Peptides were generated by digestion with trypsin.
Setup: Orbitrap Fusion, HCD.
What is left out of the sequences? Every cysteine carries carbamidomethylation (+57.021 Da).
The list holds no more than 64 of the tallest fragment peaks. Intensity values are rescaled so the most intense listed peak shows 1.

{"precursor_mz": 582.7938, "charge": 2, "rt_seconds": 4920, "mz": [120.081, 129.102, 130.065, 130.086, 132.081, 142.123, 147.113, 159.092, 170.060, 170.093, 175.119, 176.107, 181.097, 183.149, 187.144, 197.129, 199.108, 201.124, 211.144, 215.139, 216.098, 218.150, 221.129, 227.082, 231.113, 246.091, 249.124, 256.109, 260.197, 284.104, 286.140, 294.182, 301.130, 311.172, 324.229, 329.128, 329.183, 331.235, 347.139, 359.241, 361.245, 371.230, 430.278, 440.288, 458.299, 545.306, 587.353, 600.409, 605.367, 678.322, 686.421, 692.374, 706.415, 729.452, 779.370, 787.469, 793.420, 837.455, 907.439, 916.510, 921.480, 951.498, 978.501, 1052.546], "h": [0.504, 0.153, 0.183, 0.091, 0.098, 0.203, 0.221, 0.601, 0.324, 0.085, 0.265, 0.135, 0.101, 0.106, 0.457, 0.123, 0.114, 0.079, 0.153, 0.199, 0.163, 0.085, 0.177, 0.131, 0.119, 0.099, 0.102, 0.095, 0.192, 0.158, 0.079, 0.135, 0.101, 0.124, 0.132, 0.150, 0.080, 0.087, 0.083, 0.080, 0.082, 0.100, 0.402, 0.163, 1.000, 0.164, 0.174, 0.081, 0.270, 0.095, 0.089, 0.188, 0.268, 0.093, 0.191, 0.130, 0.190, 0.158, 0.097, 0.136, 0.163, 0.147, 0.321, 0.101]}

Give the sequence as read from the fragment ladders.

For precursor m/z 582.7938 and charge 2+: neutral mass 1163.573 Da.

y ladder, read from the C-terminal end, beginning with water plus a proton (19.018):
y1 175.119: +156.101 = R
y3 359.241: +184.122 = a gap that fits A + L/I (order open)
y4 430.278: +71.037 = A
y5 545.306: +115.028 = D
y6 692.374: +147.068 = F
y7 793.420: +101.046 = T
y 921.480: +128.060 = a gap that fits Q, or A + G (order open)
y 978.501: +57.021 = G
Step from the last y ion to MH+: 186.08 = W

What the steps support is WG[128.060]TFDA[184.122]R; they leave the rest open.

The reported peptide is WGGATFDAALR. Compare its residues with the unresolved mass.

128.060 = GA (calculated 128.059)
184.122 = AL (calculated 184.121)
Its calculated mass is 1163.572 Da, and the precursor gives 1163.573.

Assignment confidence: very strong
Identified fragments:
  120.081 imm(F)
  159.092 imm(W)
  175.119 y1
  301.130 b3
  359.241 y3
  430.278 y4
  545.306 y5
  692.374 y6
  793.420 y7
  921.480 y9
  978.501 y10